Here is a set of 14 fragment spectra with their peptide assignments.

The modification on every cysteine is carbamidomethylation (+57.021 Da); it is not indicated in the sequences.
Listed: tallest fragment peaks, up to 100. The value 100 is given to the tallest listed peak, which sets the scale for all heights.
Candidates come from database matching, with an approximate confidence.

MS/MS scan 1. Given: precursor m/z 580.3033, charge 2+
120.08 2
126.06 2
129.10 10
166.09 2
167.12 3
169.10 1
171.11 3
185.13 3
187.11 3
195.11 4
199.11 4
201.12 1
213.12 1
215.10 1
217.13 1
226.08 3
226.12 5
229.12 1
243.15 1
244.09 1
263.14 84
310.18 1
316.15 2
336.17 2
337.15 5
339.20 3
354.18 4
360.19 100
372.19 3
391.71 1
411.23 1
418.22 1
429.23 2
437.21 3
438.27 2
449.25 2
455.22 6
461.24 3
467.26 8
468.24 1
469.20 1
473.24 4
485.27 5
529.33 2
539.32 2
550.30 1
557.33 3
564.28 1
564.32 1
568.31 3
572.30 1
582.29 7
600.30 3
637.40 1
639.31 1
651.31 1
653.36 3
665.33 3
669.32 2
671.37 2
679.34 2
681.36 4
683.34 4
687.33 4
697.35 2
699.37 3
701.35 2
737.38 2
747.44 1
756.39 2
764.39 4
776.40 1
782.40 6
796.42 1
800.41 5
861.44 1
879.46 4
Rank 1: ENKIDVTPPF 0.99
Fragment annotation:
- 120.08: F immonium
- 166.09: y(1)
- 167.12: internal PP-CO
- 171.11: internal TP-CO
- 187.11: internal DV-CO
- 195.11: internal PP
- 199.11: internal TP
- 201.12: internal VT
- 215.10: internal DV
- 226.08: b(2)-H2O
- 229.12: internal ID
- 243.15: internal NK
- 244.09: b(2)
- 263.14: y(2)
- 316.15: internal DVT
- 354.18: b(3)-H2O
- 360.19: y(3)
- 372.19: b(3)
- 391.71: b(7)-H2O^2
- 429.23: internal IDVT
- 461.24: y(4)
- 467.26: b(4)-H2O
- 468.24: b(4)-NH3
- 485.27: b(4)
- 572.30: a(5)
- 582.29: b(5)-H2O
- 600.30: b(5)
- 671.37: a(6)
- 681.36: b(6)-H2O
- 699.37: b(6)
- 782.40: b(7)-H2O
- 800.41: b(7)
- 879.46: b(8)-H2O

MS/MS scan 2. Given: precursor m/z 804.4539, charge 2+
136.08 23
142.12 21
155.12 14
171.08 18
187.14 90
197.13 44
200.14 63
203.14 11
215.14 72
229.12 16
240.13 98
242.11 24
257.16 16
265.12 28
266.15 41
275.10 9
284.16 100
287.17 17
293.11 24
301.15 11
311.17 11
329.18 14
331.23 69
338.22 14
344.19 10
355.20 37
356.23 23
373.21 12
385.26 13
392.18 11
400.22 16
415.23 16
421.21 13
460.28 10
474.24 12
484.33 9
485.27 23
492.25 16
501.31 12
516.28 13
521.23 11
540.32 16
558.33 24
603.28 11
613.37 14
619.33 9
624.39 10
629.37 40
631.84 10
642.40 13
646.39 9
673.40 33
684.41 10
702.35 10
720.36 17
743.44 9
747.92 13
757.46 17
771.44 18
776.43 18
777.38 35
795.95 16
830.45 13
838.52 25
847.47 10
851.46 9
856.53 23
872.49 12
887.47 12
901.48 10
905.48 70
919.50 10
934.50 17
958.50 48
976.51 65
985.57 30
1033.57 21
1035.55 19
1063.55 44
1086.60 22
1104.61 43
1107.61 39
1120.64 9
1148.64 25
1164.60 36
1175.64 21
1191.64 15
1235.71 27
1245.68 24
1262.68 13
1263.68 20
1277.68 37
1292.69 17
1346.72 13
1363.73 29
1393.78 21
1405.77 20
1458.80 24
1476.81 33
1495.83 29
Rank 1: ITSAKGAKVEYEKAL 0.99
Fragment annotation:
- 136.08: Y immonium
- 187.14: a(2)
- 197.13: b(2)-H2O
- 203.14: y(2)
- 215.14: b(2)
- 257.16: internal AKG
- 284.16: b(3)-H2O
- 287.17: internal SAK
- 311.17: internal EKA-H2O
- 329.18: internal EKA
- 331.23: y(3)
- 344.19: internal SAKG
- 355.20: b(4)-H2O
- 356.23: internal GAKV
- 373.21: b(4)
- 385.26: internal KGAK
- 392.18: internal VEY
- 421.21: internal YEK
- 460.28: y(4)
- 492.25: internal YEKA
- 501.31: b(5)
- 521.23: internal VEYE
- 540.32: b(6)-H2O
- 558.33: b(6)
- 629.37: b(7)
- 747.92: y(14)^2
- 757.46: b(8)
- 838.52: b(9)-H2O
- 851.46: y(7)
- 856.53: b(9)
- 985.57: b(10)
- 1107.61: y(10)
- 1120.64: a(11)
- 1148.64: b(11)
- 1235.71: y(11)
- 1277.68: b(12)
- 1393.78: y(13)
- 1405.77: b(13)
- 1458.80: b(14)-H2O
- 1476.81: b(14)

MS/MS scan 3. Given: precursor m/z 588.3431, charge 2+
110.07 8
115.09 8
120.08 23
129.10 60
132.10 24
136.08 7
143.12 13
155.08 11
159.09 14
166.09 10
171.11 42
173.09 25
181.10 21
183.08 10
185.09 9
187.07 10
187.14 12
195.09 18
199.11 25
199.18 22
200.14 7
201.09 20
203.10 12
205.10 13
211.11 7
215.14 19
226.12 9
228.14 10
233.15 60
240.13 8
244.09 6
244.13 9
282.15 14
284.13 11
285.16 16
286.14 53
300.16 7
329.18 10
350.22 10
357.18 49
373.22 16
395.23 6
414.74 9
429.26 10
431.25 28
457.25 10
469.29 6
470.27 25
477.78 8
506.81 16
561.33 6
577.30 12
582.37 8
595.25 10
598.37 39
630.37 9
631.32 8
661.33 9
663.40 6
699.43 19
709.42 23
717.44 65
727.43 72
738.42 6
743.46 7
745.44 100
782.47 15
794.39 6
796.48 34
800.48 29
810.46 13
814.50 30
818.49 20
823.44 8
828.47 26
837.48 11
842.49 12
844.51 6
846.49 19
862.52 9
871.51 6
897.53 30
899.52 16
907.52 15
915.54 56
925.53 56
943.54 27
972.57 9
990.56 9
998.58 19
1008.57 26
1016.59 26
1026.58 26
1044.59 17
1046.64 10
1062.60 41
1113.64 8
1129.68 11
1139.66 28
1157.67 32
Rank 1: EAIRKFPTTL 0.99
Fragment annotation:
- 120.08: F immonium
- 132.10: y(1)
- 173.09: a(2)
- 183.08: b(2)-H2O
- 201.09: b(2)
- 215.14: y(2)-H2O
- 233.15: y(2)
- 282.15: internal PTT-H2O
- 300.16: internal PTT
- 373.22: b(6)^2
- 431.25: y(4)
- 470.27: b(4)
- 598.37: b(5)
- 717.44: a(6)
- 727.43: b(6)-H2O
- 745.44: b(6)
- 814.50: a(7)
- 842.49: b(7)
- 844.51: y(7)-H2O
- 862.52: y(7)
- 915.54: a(8)
- 925.53: b(8)-H2O
- 943.54: b(8)
- 1016.59: a(9)
- 1026.58: b(9)-H2O
- 1044.59: b(9)
- 1046.64: y(9)

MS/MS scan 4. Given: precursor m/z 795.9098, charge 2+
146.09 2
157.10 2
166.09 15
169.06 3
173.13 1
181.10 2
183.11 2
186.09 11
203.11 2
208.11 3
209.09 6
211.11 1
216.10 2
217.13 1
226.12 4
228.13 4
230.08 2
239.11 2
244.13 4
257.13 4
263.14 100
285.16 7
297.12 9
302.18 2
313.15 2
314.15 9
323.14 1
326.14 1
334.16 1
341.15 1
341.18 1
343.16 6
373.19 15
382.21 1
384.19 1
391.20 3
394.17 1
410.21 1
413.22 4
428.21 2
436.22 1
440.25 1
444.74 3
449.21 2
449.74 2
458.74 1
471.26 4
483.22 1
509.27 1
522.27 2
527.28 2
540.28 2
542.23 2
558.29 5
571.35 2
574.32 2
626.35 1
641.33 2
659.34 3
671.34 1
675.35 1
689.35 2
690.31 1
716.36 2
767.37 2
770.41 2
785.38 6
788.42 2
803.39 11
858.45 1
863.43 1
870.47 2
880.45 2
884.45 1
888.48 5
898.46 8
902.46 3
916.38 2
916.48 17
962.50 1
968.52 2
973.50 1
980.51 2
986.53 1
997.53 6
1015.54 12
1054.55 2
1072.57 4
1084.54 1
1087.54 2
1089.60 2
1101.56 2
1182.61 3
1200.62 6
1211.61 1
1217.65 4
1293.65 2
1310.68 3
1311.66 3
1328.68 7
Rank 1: LNDKSTGSIVGQQPF 0.99
Fragment annotation:
- 157.10: internal VG
- 166.09: y(1)
- 186.09: internal GQ
- 211.11: b(2)-NH3
- 226.12: internal QP
- 228.13: b(2)
- 230.08: internal ND
- 244.13: internal DK
- 257.13: internal QQ
- 263.14: y(2)
- 285.16: internal VGQ
- 314.15: internal GQQ
- 326.14: b(3)-NH3
- 343.16: b(3)
- 373.19: y(3)-H2O
- 391.20: y(3)
- 413.22: internal VGQQ
- 449.74: b(9)-H2O^2
- 458.74: b(9)^2
- 471.26: b(4)
- 540.28: b(5)-H2O
- 558.29: b(5)
- 641.33: b(6)-H2O
- 659.34: b(6)
- 675.35: y(6)
- 716.36: b(7)
- 785.38: b(8)-H2O
- 803.39: b(8)
- 858.45: y(8)-NH3
- 888.48: a(9)
- 898.46: b(9)-H2O
- 916.48: b(9)
- 997.53: b(10)-H2O
- 1015.54: b(10)
- 1054.55: b(11)-H2O
- 1072.57: b(11)
- 1182.61: b(12)-H2O
- 1200.62: b(12)
- 1310.68: b(13)-H2O
- 1311.66: b(13)-NH3
- 1328.68: b(13)

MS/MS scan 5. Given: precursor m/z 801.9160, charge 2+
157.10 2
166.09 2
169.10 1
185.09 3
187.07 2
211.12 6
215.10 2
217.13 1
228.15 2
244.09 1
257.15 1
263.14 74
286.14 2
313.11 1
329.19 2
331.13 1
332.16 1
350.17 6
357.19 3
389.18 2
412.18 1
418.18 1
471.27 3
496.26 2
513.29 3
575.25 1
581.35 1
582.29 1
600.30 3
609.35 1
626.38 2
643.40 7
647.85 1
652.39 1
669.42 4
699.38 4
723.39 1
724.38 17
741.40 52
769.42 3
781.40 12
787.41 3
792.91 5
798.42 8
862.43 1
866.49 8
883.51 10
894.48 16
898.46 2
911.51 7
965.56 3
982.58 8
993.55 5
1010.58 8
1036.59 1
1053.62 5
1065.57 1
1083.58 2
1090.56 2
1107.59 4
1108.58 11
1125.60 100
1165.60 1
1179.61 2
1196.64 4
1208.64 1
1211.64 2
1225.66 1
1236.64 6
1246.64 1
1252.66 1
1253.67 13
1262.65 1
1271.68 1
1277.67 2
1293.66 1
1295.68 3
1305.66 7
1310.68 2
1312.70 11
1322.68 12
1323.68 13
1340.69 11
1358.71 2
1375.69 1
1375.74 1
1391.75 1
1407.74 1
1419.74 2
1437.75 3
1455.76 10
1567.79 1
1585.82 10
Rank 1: ARERIDGIVDAGSPF 0.99
Fragment annotation:
- 157.10: internal SP-CO
- 166.09: y(1)
- 185.09: internal SP
- 187.07: internal DA
- 211.12: b(2)-NH3
- 215.10: internal VD
- 228.15: b(2)
- 244.09: internal DAG
- 263.14: y(2)
- 286.14: internal IDG
- 329.19: a(3)
- 331.13: internal DAGS
- 332.16: y(3)-H2O
- 350.17: y(3)
- 357.19: b(3)
- 389.18: y(4)-H2O
- 496.26: b(4)-NH3
- 513.29: b(4)
- 575.25: y(6)-H2O
- 609.35: b(5)-NH3
- 626.38: b(5)
- 723.39: b(6)-H2O
- 724.38: b(6)-NH3
- 741.40: b(6)
- 781.40: b(7)-NH3
- 792.91: parent-H2O^2
- 798.42: b(7)
- 862.43: y(9)
- 883.51: a(8)
- 894.48: b(8)-NH3
- 911.51: b(8)
- 982.58: a(9)
- 993.55: b(9)-NH3
- 1010.58: b(9)
- 1107.59: b(10)-H2O
- 1108.58: b(10)-NH3
- 1125.60: b(10)
- 1179.61: b(11)-NH3
- 1196.64: b(11)
- 1225.66: a(12)
- 1236.64: b(12)-NH3
- 1246.64: y(12)
- 1253.67: b(12)
- 1312.70: a(13)
- 1322.68: b(13)-H2O
- 1323.68: b(13)-NH3
- 1340.69: b(13)
- 1375.69: y(13)
- 1419.74: b(14)-H2O
- 1437.75: b(14)

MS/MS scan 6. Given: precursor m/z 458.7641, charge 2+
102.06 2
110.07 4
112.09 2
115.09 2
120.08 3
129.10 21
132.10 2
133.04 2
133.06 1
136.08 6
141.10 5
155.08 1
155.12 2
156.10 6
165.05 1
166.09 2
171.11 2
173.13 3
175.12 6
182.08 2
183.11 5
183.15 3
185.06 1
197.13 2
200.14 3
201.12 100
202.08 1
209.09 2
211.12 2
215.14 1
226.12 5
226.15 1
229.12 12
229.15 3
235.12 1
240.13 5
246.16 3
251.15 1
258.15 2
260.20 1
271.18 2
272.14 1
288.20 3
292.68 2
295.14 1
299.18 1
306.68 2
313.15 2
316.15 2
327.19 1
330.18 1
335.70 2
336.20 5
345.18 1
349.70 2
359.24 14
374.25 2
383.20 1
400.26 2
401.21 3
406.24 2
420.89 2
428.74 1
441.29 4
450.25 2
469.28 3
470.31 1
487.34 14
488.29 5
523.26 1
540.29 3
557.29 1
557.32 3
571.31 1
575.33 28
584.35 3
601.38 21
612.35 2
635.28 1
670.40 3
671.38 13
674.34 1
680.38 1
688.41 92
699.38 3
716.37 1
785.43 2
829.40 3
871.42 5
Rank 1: DISNKARL 0.99
Fragment annotation:
- 112.09: R-NH3 immonium
- 132.10: y(1)
- 200.14: internal KA
- 201.12: a(2)
- 202.08: internal SN
- 229.12: b(2)
- 271.18: y(2)-NH3
- 288.20: y(2)
- 292.68: y(5)-NH3^2
- 316.15: b(3)
- 330.18: internal SNK
- 335.70: y(6)-H2O^2
- 336.20: y(6)-NH3^2
- 359.24: y(3)
- 401.21: internal SNKA
- 450.25: parent-NH3^2
- 470.31: y(4)-NH3
- 487.34: y(4)
- 584.35: y(5)-NH3
- 601.38: y(5)
- 670.40: y(6)-H2O
- 671.38: y(6)-NH3
- 688.41: y(6)
- 785.43: b(7)

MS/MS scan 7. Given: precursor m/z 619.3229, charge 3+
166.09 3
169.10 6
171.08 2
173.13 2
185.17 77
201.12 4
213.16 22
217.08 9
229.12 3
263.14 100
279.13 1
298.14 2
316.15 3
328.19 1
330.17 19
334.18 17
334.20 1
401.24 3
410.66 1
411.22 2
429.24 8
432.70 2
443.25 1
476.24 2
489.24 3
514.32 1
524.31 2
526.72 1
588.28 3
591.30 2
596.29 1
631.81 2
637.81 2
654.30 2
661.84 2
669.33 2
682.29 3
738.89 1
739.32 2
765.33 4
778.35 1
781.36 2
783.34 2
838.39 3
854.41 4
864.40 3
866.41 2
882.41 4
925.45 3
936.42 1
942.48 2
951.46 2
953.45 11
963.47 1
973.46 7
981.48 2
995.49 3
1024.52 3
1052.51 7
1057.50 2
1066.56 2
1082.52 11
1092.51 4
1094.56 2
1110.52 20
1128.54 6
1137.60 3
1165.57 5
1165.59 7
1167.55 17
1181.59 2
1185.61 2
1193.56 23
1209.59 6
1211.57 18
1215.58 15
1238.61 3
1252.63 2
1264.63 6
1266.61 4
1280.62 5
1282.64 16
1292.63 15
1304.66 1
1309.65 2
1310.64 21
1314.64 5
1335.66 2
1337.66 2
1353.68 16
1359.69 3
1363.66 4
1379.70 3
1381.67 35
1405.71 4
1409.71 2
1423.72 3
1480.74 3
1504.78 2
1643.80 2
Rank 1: LVTDLVSADRDHTVAPF 0.99
Fragment annotation:
- 166.09: y(1)
- 169.10: internal AP
- 173.13: internal VT-CO
- 185.17: a(2)
- 201.12: internal VT
- 213.16: b(2)
- 217.08: internal TD
- 229.12: internal DL
- 263.14: y(2)
- 298.14: internal VTD-H2O
- 316.15: internal VTD
- 328.19: internal DLV
- 330.17: internal TDL
- 334.18: y(3)
- 401.24: a(4)
- 411.22: b(4)-H2O
- 429.24: b(4)
- 524.31: b(5)-H2O
- 661.84: b(12)^2
- 925.45: y(8)-NH3
- 942.48: y(8)
- 1057.50: y(9)
- 1128.54: y(10)
- 1185.61: b(11)
- 1215.58: y(11)
- 1304.66: b(12)-H2O
- 1314.64: y(12)
- 1405.71: b(13)-H2O
- 1409.71: y(13)-H2O
- 1423.72: b(13)
- 1504.78: b(14)-H2O
- 1643.80: y(15)

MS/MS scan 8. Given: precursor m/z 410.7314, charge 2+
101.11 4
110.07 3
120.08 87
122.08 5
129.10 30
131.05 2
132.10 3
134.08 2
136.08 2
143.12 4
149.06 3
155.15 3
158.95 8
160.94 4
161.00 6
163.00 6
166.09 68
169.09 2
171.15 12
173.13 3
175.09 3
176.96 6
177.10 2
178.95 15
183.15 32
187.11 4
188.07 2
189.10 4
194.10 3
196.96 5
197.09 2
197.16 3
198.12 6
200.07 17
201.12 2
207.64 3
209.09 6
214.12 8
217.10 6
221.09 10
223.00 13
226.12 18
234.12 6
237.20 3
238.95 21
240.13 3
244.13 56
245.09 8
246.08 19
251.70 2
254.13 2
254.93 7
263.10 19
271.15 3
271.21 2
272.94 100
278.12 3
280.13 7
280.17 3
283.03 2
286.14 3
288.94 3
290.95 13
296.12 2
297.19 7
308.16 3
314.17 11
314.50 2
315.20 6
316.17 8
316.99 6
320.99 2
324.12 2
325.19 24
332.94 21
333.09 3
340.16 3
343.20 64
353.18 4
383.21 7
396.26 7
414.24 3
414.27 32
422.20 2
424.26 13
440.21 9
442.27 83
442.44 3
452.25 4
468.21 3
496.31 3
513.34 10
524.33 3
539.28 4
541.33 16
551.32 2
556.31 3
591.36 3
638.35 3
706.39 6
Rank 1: KDVVVNF 0.98
Fragment annotation:
- 101.11: a(1)
- 120.08: F immonium
- 166.09: y(1)
- 214.12: internal VN
- 226.12: b(2)-H2O
- 244.13: b(2)
- 263.10: y(2)-NH3
- 280.13: y(2)
- 314.17: internal DVV
- 315.20: a(3)
- 325.19: b(3)-H2O
- 343.20: b(3)
- 414.27: a(4)
- 424.26: b(4)-H2O
- 442.27: b(4)
- 513.34: a(5)
- 541.33: b(5)
- 638.35: b(6)-NH3

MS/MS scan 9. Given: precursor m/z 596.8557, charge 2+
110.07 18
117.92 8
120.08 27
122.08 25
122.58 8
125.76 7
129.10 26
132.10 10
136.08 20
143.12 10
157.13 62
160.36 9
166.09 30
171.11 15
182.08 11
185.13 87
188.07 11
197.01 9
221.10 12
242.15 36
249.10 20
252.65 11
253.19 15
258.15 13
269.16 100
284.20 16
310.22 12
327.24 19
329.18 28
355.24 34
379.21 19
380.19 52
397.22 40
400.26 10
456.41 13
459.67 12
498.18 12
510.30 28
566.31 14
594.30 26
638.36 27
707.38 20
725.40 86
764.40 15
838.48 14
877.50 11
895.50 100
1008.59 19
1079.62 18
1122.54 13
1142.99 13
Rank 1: IAIGISGAIQHL 0.99
Fragment annotation:
- 110.07: H immonium
- 132.10: y(1)
- 143.12: internal IG-CO
- 157.13: a(2)
- 171.11: internal IG
- 185.13: b(2)
- 242.15: internal IQ
- 258.15: internal GIS
- 269.16: y(2)
- 284.20: internal IGI
- 327.24: a(4)
- 329.18: internal ISGA
- 355.24: b(4)
- 379.21: y(3)-H2O
- 380.19: y(3)-NH3
- 397.22: y(3)
- 510.30: y(4)
- 638.36: y(6)
- 707.38: y(7)-H2O
- 725.40: y(7)
- 838.48: y(8)
- 877.50: y(9)-H2O
- 895.50: y(9)
- 1008.59: y(10)
- 1079.62: y(11)

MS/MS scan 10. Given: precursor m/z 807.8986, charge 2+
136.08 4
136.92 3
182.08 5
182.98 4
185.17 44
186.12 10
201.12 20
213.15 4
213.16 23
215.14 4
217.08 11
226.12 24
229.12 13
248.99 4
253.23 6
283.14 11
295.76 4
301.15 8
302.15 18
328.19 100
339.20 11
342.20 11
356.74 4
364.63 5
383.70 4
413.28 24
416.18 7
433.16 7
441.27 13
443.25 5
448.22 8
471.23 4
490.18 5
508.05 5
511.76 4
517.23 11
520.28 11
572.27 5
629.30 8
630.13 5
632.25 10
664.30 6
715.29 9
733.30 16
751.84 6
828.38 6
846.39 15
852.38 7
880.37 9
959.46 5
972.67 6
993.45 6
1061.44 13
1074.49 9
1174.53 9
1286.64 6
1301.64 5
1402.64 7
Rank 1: IVDIITDTDGKDFY 0.99
Fragment annotation:
- 136.08: Y immonium
- 182.08: y(1)
- 185.17: a(2)
- 213.16: b(2)
- 301.15: internal DGK
- 328.19: b(3)
- 342.20: internal DII
- 413.28: a(4)
- 416.18: internal DGKD
- 433.16: internal TDTD
- 441.27: b(4)
- 443.25: internal DIIT
- 448.22: internal GKDF
- 572.27: y(4)
- 629.30: y(5)
- 1061.44: y(9)
- 1174.53: y(10)
- 1286.64: b(12)
- 1402.64: y(12)

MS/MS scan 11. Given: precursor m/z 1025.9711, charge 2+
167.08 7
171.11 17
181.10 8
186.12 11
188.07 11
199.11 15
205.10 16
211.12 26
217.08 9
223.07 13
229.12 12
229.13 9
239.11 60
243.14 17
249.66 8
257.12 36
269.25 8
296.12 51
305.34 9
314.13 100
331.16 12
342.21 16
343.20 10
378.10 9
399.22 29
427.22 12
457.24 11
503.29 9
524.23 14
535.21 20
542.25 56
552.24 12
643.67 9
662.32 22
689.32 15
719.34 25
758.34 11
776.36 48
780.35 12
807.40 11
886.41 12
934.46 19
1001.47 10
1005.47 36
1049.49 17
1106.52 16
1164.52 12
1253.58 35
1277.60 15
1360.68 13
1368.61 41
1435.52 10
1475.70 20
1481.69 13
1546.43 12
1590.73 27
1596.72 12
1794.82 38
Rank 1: QQPTDIDFTTQGGKVDDW 0.99
Fragment annotation:
- 205.10: y(1)
- 229.13: a(2)
- 239.11: b(2)-H2O
- 243.14: internal GGK
- 257.12: b(2)
- 296.12: internal PTD-H2O
- 314.13: internal PTD
- 331.16: internal TTQ
- 342.21: internal GGKV
- 343.20: internal KVD
- 427.22: internal PTDI
- 542.25: internal PTDID
- 552.24: b(5)-H2O
- 662.32: y(5)
- 689.32: internal PTDIDF
- 719.34: y(6)
- 758.34: y(7)-H2O
- 776.36: y(7)
- 780.35: b(7)-H2O
- 886.41: y(8)-H2O
- 1005.47: y(9)
- 1106.52: y(10)
- 1253.58: y(11)
- 1368.61: y(12)
- 1481.69: y(13)
- 1596.72: y(14)
- 1794.82: y(16)

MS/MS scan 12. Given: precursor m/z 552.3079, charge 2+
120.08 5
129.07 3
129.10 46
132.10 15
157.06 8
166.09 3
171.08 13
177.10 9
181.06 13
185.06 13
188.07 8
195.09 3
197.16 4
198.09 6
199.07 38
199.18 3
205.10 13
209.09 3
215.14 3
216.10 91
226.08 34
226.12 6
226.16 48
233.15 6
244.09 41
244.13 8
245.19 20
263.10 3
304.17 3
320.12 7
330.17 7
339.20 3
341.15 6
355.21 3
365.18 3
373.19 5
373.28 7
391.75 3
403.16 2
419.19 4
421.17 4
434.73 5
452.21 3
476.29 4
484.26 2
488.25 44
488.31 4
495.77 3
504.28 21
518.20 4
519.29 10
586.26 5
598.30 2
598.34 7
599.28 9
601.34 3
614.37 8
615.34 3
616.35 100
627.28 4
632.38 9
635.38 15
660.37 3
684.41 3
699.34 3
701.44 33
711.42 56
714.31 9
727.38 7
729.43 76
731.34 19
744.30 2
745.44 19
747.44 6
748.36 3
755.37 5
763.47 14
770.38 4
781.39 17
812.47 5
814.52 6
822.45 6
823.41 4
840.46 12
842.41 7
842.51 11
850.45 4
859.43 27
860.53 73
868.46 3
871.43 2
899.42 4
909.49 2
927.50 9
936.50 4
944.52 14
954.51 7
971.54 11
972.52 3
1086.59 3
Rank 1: NEPKFDKIL 0.99
Fragment annotation:
- 120.08: F immonium
- 132.10: y(1)
- 216.10: a(2)
- 226.08: b(2)-H2O
- 226.12: b(4)-H2O^2
- 244.09: b(2)
- 245.19: y(2)
- 341.15: b(3)
- 373.28: y(3)
- 452.21: b(4)-NH3
- 488.25: internal PKFD
- 488.31: y(4)
- 504.28: internal FDKI
- 519.29: internal KFDK
- 598.30: b(5)-H2O
- 599.28: b(5)-NH3
- 616.35: internal PKFDK
- 635.38: y(5)
- 714.31: b(6)-NH3
- 729.43: internal PKFDKI
- 731.34: b(6)
- 763.47: y(6)
- 842.41: b(7)-NH3
- 842.51: y(7)-H2O
- 859.43: b(7)
- 860.53: y(7)
- 944.52: a(8)
- 954.51: b(8)-H2O
- 972.52: b(8)

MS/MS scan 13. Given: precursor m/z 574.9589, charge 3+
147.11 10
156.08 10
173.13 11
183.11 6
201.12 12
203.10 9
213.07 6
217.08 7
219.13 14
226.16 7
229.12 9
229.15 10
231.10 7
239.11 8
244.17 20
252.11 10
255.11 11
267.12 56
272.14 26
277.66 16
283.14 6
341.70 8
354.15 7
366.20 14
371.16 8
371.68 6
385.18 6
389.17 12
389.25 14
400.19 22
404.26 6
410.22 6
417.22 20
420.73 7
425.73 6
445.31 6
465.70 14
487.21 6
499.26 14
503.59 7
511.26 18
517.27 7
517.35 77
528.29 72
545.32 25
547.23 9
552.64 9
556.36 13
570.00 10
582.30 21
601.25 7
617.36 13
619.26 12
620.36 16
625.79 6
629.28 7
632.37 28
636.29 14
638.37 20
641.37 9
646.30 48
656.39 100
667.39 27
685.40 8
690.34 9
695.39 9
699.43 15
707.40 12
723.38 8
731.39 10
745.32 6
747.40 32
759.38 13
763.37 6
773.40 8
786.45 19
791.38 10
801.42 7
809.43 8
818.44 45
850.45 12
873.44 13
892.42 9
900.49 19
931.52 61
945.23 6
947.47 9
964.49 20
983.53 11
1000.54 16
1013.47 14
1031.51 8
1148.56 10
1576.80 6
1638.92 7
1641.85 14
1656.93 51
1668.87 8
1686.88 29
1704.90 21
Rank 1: VERNM(ox)INTEGRKM(ox)L 0.90
Fragment annotation:
- 201.12: a(2)
- 229.12: b(2)
- 366.20: y(6)-H2O^2
- 371.68: b(6)-NH3^2
- 425.73: y(7)^2
- 499.26: b(4)
- 556.36: y(5)-CH4SO
- 582.30: b(5)-CH4SO
- 620.36: y(5)
- 629.28: b(5)-NH3
- 646.30: b(5)
- 685.40: y(6)-CH4SO
- 695.39: b(6)-CH4SO
- 731.39: y(6)-H2O
- 759.38: b(6)
- 786.45: y(7)-CH4SO
- 809.43: b(7)-CH4SO
- 850.45: y(7)
- 873.44: b(7)
- 900.49: y(8)-CH4SO
- 947.47: y(8)-NH3
- 964.49: y(8)

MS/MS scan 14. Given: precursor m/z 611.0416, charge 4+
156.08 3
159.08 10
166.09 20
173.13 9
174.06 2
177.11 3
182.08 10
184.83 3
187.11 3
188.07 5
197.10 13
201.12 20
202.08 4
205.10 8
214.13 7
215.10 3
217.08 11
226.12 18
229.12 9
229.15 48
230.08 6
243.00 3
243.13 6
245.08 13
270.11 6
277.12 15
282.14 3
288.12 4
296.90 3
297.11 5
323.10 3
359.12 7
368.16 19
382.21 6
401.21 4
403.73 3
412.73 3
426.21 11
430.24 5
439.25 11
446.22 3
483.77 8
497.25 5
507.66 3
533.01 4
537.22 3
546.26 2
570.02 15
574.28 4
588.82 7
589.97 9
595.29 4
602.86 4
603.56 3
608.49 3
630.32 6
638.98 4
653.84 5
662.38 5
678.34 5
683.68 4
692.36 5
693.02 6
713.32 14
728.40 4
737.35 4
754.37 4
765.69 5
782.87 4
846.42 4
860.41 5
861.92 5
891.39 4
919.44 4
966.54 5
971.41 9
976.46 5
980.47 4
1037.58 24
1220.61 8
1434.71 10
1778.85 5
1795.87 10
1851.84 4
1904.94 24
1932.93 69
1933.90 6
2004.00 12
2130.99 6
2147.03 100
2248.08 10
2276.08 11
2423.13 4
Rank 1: GRPDATDEEVREAARAAHVDEF 0.90
Fragment annotation:
- 166.09: y(1)
- 197.10: b(2)-NH3
- 205.10: b(4)-NH3^2
- 214.13: b(2)
- 270.11: internal DAT-H2O
- 277.12: y(2)-H2O
- 288.12: internal DAT
- 426.21: b(4)
- 497.25: b(5)
- 713.32: b(7)
- 971.41: b(9)
- 1778.85: b(17)-NH3
- 1795.87: b(17)
- 1904.94: a(18)
- 1932.93: b(18)
- 2130.99: y(19)
- 2147.03: b(20)
- 2248.08: a(21)
- 2276.08: b(21)

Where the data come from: Sampled organism(s): Caenorhabditis elegans. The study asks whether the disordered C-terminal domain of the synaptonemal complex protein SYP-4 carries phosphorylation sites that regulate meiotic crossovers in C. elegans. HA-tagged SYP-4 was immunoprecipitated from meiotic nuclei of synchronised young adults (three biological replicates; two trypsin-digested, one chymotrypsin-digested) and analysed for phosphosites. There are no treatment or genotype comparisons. Enzyme: chymotrypsin.